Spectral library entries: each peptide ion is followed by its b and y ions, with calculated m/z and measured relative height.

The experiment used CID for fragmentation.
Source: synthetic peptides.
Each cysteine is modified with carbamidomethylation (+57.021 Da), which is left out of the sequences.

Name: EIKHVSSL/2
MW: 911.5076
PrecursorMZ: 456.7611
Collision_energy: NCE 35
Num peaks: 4
219.134 666 y2
391.214 666 b7 2+
392.240 999 y7 2+
670.388 666 y6

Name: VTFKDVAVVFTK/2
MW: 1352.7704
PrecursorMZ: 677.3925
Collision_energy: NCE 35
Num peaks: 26
248.160 100 y2
348.192 40 b3
382.239 20 y7 2+
395.229 280 y3
430.747 10 b8 2+
476.287 80 b4
480.282 30 b9 2+
494.297 480 y4
503.800 200 y9 2+
553.816 10 b10 2+
577.334 480 y10 2+
591.314 150 b5
593.366 140 y5
604.340 50 b11 2+
627.858 519 y11 2+
664.403 310 y6
690.382 80 b6
761.419 110 b7
763.471 300 y7
860.488 320 b8
878.498 999 y8
959.556 290 b9
1006.593 290 y9
1106.625 130 b10
1153.662 190 y10
1207.672 90 b11

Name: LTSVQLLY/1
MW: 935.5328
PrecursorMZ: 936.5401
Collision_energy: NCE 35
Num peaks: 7
295.165 10 y2
401.239 40 b4
408.249 20 y3
529.298 140 b5
642.382 390 b6
755.466 999 b7
823.456 20 y7

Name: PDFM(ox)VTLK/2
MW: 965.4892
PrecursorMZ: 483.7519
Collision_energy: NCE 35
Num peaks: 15
147.113 73 y1
213.087 309 b2
230.660 15 y4 2+
260.197 73 y2
360.155 103 b3
361.245 162 y3
377.712 59 y6 2+
460.313 220 y4
507.191 88 b4
606.259 162 b5
607.348 250 y5
707.307 103 b6
754.417 999 y6
820.391 132 b7
869.444 676 y7

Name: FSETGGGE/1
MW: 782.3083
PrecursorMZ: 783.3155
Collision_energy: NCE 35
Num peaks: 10
235.108 44 b2
262.103 44 y3
319.125 89 y4
364.150 44 b3
420.173 999 y5
465.198 433 b4
522.219 300 b5
549.215 500 y6
579.241 344 b6
636.247 611 y7

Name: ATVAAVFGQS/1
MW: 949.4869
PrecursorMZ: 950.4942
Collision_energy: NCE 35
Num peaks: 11
414.235 60 b5
438.198 60 y4
513.303 330 b6
537.267 90 y5
608.304 70 y6
660.372 310 b7
679.341 100 y7
717.393 170 b8
778.409 40 y8
845.452 999 b9
879.457 20 y9

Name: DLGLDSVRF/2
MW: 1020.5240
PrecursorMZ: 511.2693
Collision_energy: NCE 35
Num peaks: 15
166.086 60 y1
229.118 270 b2
286.140 340 b3
322.187 150 y2
397.214 90 y7 2+
399.224 450 b4
421.256 90 y3
428.730 300 b8 2+
453.756 60 y8 2+
601.283 50 b6
623.315 999 y5
700.351 110 b7
736.399 150 y6
793.420 989 y7
856.452 260 b8

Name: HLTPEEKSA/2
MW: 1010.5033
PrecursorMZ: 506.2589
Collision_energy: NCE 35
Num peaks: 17
177.087 110 y2
251.150 819 b2
305.182 100 y3
330.664 20 y6 2+
352.198 350 b3
418.219 110 b7 2+
434.225 310 y4
437.729 10 y8 2+
449.251 20 b4
461.735 340 b8 2+
563.267 20 y5
578.293 370 b5
660.320 450 y6
707.336 529 b6
761.368 999 y7
835.431 440 b7
874.452 160 y8

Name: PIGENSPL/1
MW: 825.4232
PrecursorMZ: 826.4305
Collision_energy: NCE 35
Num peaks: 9
268.166 19 b3
316.187 37 y3
397.208 333 b4
430.230 19 y4
511.251 314 b5
598.283 999 b6
616.294 222 y6
695.336 185 b7
729.378 55 y7

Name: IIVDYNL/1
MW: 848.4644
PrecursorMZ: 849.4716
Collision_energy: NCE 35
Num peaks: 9
246.145 30 y2
326.244 40 b3
409.208 80 y3
441.271 200 b4
524.235 210 y4
604.334 839 b5
623.304 420 y5
718.377 999 b6
736.388 80 y6

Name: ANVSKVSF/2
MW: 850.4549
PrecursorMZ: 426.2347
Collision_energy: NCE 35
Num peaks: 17
166.086 240 y1
186.087 539 b2
240.644 80 y4 2+
253.118 170 y2
285.156 390 b3
333.695 40 y6 2+
343.695 60 b7 2+
352.187 90 y3
372.188 50 b4
390.716 100 y7 2+
480.282 170 y4
500.283 30 b5
567.314 999 y5
599.351 110 b6
666.382 649 y6
686.383 200 b7
780.425 10 y7